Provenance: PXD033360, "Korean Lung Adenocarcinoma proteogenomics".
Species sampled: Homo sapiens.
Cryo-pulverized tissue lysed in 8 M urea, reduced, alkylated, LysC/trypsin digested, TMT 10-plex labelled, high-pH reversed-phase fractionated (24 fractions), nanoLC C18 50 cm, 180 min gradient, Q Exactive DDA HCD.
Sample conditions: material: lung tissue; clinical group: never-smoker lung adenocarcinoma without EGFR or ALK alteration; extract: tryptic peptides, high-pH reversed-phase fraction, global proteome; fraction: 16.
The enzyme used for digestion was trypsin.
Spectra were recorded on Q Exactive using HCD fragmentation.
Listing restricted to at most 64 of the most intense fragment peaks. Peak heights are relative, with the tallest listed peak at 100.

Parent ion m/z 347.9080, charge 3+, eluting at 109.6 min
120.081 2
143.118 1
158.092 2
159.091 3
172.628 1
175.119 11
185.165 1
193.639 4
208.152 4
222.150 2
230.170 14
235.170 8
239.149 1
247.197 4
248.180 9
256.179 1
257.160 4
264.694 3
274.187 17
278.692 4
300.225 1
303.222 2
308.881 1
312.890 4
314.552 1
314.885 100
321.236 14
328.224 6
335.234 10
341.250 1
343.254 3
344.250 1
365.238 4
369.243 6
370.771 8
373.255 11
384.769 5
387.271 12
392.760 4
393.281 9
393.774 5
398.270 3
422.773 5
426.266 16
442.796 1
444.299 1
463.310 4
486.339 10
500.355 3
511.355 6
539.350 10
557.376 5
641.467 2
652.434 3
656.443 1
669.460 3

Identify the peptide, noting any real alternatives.
[TMT6plex]-RGLLVRV, strong, 95%

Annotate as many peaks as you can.
274.187 = y2, 426.266 = b2-NH3, 230.170 = intact tag, 373.255 = y3, 539.350 = b3-NH3, 335.234 = b4^2, 486.339 = y4, 384.769 = b5^2, 278.692 = b3^2, 257.160 = y2-NH3, 193.639 = b1^2, 669.460 = b4, 652.434 = b4-NH3, 641.467 = a4, 222.150 = b2^2, 656.443 = y6, 256.179 = y2-H2O

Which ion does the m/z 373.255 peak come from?
The ion y3 accounts for m/z 373.255: the last 3 residues (VRV), charge 1+.

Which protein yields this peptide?
Amine oxidase [flavin-containing] B (MAOB, P27338), residues 514 to 520.